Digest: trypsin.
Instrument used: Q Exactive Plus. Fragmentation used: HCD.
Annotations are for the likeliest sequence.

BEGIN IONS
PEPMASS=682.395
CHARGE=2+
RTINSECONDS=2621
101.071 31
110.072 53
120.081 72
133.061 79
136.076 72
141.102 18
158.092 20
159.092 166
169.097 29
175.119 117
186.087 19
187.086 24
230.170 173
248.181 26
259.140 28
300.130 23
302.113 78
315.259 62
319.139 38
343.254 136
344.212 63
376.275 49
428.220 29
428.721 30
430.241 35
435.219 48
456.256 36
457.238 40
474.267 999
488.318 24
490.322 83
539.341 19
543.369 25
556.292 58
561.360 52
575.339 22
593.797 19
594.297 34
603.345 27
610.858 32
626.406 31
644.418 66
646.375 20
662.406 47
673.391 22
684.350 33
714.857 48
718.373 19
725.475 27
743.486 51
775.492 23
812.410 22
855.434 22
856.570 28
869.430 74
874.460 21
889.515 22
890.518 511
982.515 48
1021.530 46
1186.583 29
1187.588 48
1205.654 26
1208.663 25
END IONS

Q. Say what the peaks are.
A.
  175.119 y1
  474.267 y4
  874.460 y8
  1021.530 y9
  343.254 b1
  490.322 b2
  561.360 b3
  662.406 b4
  775.492 b5
  890.518 b6
  158.092 y1-NH3
  259.140 y2-NH3
  456.256 y4-H2O
  457.238 y4-NH3
  315.259 a1
  673.391 p-H2O^2
  120.081 imm. F
  230.170 intact tag

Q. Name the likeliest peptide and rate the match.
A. (+229.16)-LFATLDPTTR
Confidence in the match: 0.99